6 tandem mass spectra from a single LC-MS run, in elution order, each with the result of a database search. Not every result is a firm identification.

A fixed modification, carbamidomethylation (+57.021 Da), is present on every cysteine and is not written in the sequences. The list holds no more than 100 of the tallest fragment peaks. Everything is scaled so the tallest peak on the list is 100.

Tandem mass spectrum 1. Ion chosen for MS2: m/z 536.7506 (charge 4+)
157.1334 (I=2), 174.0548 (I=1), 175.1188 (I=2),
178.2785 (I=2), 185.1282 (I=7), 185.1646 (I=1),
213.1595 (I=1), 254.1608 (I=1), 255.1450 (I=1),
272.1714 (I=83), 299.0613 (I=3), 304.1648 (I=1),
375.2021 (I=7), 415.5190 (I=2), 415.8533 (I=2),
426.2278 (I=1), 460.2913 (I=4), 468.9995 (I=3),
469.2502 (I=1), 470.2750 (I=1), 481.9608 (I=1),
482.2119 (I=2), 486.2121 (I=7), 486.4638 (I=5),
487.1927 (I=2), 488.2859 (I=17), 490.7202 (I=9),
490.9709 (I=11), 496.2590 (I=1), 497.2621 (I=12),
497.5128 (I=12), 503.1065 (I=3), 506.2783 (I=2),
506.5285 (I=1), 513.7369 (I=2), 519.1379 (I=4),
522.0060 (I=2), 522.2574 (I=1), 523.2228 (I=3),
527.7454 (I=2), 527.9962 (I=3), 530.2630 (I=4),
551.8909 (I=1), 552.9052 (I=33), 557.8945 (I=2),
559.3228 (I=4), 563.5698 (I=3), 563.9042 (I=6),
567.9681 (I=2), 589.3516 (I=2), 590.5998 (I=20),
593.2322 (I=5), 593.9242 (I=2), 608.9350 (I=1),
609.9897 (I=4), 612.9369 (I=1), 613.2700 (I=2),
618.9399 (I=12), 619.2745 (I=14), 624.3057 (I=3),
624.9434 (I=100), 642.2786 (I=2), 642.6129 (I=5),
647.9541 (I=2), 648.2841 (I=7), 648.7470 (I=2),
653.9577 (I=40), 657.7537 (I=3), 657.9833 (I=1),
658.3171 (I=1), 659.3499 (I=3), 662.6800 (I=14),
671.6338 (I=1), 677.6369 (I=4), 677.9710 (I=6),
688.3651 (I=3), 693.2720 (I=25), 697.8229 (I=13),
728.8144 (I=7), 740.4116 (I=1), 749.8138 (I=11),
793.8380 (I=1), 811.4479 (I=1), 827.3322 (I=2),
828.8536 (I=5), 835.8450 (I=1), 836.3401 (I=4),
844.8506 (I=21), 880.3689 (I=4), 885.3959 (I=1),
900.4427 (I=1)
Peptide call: LAW[+3.9949]LAEPDAHSHFDYDPR
Estimated probability: 0.90
Other candidates: none in contention
Precursor mass error: -1.2 ppm
Fragment ions: 157.1334: a2, 175.1188: y1, 185.1282: b2, 254.1608: y2-H2O, 255.1450: y2-NH3, 272.1714: y2, 304.1648: int. W[+3.9949]L, 375.2021: b3, 415.5190: y10+++, 415.8533: y10+++ isotope, 460.2913: a4, 470.2750: b4-H2O, 486.2121: y12+++, 487.1927: int. SHFD, 488.2859: b4, 490.7202: y16++++, 490.9709: y16++++ isotope, 552.9052: y14+++, 559.3228: b5, 590.5998: y15+++, 624.9434: b16+++, 653.9577: y16+++, 677.6369: y17+++, 677.9710: y17+++ isotope, 688.3651: b6, 728.8144: y12++, 828.8536: y14++, 885.3959: y15++, 900.4427: b8

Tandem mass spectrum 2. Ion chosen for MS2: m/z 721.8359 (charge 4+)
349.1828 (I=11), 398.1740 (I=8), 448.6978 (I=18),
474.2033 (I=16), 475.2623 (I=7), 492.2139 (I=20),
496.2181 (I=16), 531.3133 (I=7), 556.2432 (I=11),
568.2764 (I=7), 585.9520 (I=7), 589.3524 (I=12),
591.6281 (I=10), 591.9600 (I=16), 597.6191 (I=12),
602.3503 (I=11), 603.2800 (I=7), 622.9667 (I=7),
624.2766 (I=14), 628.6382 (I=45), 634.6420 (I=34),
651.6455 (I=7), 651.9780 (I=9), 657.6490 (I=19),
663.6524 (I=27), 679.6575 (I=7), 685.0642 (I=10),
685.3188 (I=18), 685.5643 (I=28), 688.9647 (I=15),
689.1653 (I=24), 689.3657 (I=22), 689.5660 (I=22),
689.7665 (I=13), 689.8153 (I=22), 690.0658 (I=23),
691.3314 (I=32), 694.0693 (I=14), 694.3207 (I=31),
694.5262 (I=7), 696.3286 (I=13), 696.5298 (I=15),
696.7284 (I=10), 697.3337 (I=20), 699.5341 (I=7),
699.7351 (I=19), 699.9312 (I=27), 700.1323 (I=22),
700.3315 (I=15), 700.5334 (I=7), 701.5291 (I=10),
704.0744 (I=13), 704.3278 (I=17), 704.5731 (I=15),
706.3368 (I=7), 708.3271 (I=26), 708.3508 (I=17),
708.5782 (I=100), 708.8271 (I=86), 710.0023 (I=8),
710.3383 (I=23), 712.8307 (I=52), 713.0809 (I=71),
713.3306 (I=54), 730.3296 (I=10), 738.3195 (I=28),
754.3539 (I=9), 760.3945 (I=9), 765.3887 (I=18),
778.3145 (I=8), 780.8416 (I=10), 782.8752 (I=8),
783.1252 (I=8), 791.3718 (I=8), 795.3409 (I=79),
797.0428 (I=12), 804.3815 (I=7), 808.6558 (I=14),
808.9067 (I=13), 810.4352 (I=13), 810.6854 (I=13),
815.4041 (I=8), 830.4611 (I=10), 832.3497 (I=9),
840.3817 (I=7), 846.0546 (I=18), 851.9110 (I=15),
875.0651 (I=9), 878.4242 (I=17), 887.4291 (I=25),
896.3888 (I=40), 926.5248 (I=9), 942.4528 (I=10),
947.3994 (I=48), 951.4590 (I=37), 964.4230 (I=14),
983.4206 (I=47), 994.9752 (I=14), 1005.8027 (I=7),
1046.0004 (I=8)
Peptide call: CILTWHHQEPLPW[+3.9949]AQSTGNQM[+15.9949]SSR
Estimated probability: 0.80
Other candidates: something else (confidence 0.20)
Fragment ions: 349.1828: y3, 398.1740: y7++, 448.6978: y8++, 492.2139: y9++, 496.2181: y4, 556.2432: y10++, 568.2764: b13+++, 591.9600: b14+++, 603.2800: b9++, 624.2766: y5, 634.6420: b15+++, 663.6524: b16+++, 697.3337: b17+++, 708.3508: b11++, 738.3195: y6, 754.3539: b19+++, 778.3145: y7-NH3, 795.3409: y7, 797.0428: b20+++, 846.0546: b21+++, 851.9110: b13++, 875.0651: b22+++, 878.4242: b14-H2O++, 887.4291: b14++, 896.3888: y8, 942.4528: b15-H2O++, 951.4590: b15++, 983.4206: y9, 994.9752: b16++

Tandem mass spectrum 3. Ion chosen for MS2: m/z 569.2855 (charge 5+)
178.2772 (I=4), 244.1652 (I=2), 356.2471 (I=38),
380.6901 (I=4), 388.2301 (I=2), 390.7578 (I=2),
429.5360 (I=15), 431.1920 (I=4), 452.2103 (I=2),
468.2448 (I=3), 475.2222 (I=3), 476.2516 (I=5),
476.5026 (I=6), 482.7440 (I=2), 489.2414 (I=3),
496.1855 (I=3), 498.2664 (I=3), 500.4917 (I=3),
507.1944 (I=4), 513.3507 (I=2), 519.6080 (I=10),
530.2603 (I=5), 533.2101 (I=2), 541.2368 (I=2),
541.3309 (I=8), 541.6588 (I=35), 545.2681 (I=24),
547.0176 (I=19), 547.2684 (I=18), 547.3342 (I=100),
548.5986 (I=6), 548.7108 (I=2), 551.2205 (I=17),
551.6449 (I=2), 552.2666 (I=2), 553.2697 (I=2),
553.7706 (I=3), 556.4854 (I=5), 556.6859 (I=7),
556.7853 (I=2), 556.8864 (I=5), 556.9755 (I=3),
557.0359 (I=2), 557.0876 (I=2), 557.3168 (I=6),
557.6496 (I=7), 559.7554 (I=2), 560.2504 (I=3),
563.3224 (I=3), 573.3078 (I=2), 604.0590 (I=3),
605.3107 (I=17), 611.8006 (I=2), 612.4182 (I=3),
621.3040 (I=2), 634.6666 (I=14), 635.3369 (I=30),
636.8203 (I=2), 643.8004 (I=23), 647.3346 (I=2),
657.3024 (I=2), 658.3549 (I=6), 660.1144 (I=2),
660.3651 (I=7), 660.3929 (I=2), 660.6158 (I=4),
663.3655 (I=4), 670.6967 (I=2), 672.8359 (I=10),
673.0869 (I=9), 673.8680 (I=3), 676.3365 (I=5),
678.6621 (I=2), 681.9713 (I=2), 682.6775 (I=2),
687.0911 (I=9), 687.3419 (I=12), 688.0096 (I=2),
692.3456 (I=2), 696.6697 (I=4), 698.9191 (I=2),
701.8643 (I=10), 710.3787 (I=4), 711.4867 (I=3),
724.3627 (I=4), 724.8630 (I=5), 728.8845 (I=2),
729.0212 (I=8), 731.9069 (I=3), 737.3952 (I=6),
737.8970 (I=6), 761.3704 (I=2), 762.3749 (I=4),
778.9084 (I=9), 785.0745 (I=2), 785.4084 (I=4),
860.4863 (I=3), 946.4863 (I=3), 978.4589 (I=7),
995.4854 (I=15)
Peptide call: PGFEVKPPELDPLHPATNPM[+15.9949]EHFAR
Estimated probability: 0.45
Other candidates: something else (confidence 0.55)
Fragment ions: 429.5360: y11+++, 431.1920: b4, 452.2103: y7++, 475.2222: y12+++, 482.7440: b9-NH3++, 519.6080: b14+++, 530.2603: b5, 545.2681: y14+++, 552.2666: int. PPELD, 556.4854: precursor-CH4SO^5, 556.6859: precursor-CH4SO^5 isotope, 556.8864: precursor-CH4SO^5 2nd isotope, 557.0876: precursor-CH4SO^5 3rd isotope, 559.7554: y9++, 605.3107: b11++, 611.8006: y11-CH4SO++, 621.3040: y16+++, 643.8004: y11++, 647.3346: b18+++, 658.3549: b6, 696.6697: y18+++, 701.8643: b13-NH3++, 710.3787: b13++, 729.0212: y19+++, 737.3952: b7-H2O, 778.9084: b14++

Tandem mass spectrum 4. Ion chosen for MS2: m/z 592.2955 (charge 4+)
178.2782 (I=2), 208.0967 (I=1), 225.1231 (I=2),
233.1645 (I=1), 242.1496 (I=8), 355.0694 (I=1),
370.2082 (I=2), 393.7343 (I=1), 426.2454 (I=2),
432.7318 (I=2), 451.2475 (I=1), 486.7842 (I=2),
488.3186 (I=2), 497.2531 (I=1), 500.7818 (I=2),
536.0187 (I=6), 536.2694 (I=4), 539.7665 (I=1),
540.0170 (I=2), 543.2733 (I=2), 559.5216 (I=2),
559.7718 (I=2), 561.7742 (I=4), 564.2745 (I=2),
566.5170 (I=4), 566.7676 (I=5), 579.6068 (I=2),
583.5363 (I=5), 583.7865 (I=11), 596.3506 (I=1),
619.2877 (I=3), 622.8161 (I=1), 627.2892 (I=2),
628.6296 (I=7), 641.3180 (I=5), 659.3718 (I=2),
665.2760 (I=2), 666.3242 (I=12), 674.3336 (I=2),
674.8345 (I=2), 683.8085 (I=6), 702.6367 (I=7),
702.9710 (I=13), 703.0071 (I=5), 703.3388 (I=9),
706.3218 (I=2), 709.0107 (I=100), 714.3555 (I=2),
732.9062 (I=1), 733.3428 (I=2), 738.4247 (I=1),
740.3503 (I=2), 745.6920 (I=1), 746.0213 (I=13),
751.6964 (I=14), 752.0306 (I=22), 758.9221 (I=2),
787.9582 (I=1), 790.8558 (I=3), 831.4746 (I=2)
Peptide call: LQQLFRDVEDEETW[+31.9898]IREK
Estimated probability: 0.80
Other candidates: something else (confidence 0.20)
Fragment ions: 225.1231: b2-NH3, 242.1496: b2, 370.2082: b3, 393.7343: b6++, 432.7318: y6++, 451.2475: b7++, 497.2531: y7++, 500.7818: b8++, 561.7742: y8++, 579.6068: y13+++, 619.2877: y9++, 622.8161: b10++, 628.6296: y14+++, 666.3242: y15+++, 683.8085: y10++, 709.0107: y16+++, 733.3428: y11++, 751.6964: y17+++, 752.0306: y17+++ isotope, 790.8558: y12++

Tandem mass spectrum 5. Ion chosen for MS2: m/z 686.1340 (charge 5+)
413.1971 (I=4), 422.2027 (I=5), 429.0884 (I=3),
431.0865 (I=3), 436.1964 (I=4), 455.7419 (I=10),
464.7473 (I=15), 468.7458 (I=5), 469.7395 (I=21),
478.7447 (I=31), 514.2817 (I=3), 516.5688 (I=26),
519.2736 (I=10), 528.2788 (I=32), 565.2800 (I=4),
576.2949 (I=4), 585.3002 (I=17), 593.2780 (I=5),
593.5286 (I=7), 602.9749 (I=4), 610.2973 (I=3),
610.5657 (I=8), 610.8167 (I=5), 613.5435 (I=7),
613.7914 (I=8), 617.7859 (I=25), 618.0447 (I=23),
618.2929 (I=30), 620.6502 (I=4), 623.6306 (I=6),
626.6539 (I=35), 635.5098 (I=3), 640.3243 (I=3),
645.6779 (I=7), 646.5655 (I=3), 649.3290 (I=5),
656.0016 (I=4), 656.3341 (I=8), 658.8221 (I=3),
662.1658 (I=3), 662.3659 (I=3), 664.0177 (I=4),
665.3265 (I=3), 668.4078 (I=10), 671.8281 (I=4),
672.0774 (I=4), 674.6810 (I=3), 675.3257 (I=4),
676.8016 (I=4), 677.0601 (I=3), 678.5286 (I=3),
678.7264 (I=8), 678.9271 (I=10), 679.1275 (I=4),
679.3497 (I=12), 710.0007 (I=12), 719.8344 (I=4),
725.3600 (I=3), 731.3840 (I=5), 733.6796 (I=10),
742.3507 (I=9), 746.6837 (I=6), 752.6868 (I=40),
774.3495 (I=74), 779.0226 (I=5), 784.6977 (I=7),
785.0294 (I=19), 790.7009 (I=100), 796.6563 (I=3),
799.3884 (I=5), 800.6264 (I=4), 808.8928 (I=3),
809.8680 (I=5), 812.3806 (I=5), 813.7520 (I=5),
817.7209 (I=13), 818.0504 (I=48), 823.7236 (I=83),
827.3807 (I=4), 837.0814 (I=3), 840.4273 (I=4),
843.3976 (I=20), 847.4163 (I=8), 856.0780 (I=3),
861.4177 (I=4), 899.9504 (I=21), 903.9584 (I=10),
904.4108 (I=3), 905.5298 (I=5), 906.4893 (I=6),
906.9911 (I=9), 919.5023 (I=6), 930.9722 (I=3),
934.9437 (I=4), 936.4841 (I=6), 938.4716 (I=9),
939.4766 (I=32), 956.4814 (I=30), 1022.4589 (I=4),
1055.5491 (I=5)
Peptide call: FSHLAADTIVNGAATSHLAPTDPADRLMDTCR with an M+2 precursor
Estimated probability: 0.90
Other candidates: none in contention
Fragment ions: 413.1971: b8-H2O++, 422.2027: b8++, 436.1964: y3, 469.7395: b9-H2O++, 478.7447: b9++, 516.5688: y13+++, 519.2736: b10-H2O++, 528.2788: b10++, 565.2800: b17+++, 576.2949: b11-H2O++, 585.3002: b11++, 602.9749: b18+++, 617.7859: y10++, 618.2929: y10++ isotope, 623.6306: y16+++, 626.6539: b19+++, 640.3243: b13-H2O++, 649.3290: b13++, 710.0007: y19+++, 733.6796: y20+++, 742.3507: b7, 752.6868: y21+++, 774.3495: y13++, 790.7009: y22+++, 809.8680: y14++, 823.7236: y23+++, 843.3976: b8, 847.4163: b17++, 861.4177: y24+++, 903.9584: b18++, 930.9722: b19-NH3++, 934.9437: y16++, 938.4716: b9-H2O, 939.4766: b19++, 956.4814: b9, 1055.5491: b10

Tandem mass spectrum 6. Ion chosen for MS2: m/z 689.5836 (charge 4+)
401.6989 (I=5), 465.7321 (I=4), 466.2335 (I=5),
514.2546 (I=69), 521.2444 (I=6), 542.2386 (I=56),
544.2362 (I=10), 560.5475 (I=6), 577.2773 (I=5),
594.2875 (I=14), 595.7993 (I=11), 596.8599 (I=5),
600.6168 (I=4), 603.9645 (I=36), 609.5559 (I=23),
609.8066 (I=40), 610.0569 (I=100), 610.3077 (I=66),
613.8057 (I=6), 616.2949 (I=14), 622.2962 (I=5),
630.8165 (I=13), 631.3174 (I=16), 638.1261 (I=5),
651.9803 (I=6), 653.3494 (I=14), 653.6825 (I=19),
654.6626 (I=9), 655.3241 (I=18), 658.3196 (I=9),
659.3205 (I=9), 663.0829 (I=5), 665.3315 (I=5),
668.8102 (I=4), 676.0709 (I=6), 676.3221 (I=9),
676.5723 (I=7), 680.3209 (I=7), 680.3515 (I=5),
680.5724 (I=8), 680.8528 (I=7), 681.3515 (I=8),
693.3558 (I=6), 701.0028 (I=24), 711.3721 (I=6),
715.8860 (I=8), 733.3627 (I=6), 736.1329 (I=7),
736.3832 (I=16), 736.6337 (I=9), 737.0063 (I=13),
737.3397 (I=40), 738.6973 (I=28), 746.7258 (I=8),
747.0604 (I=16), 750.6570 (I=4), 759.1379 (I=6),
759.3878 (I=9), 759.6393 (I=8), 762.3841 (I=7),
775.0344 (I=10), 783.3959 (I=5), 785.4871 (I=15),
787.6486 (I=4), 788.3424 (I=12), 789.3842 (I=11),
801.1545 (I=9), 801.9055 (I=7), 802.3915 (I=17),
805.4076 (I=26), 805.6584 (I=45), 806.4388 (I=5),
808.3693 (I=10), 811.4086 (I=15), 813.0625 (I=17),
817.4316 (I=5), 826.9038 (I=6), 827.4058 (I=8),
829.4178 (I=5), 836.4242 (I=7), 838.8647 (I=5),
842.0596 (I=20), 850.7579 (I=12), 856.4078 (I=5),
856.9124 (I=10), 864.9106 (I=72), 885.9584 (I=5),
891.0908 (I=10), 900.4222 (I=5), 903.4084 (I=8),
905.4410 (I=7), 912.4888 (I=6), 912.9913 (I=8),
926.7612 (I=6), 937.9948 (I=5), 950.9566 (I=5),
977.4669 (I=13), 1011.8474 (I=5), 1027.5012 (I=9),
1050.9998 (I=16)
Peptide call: YHQFIVECH[+15.9949]GNTLLPQFLGM[+15.9949]YR
Estimated probability: 0.20
Other candidates: YH[+15.9949]QFIVECHGNTLLPQFLGM[+15.9949]YR (confidence 0.15); something else (confidence 0.65)
Localization is not certain.
Fragment ions, taking the likeliest candidate: 401.6989: y6++, 465.7321: y7++, 466.2335: y7++ isotope, 514.2546: y8++, 542.2386: y4, 651.9803: b16+++, 655.3241: y5, 701.0028: b17+++, 738.6973: b18+++, 802.3915: y6, 808.3693: b13++, 864.9106: b14++, 900.4222: b7-NH3, 977.4669: b16++, 1027.5012: y8, 1050.9998: b17++

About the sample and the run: Organism of origin: Mus musculus. Experimental condition: material: hippocampal synaptosomes; treatment: DSSO cross-linking. Enzyme: trypsin. Peptides were fragmented with CID and the spectra were recorded on LTQ Orbitrap.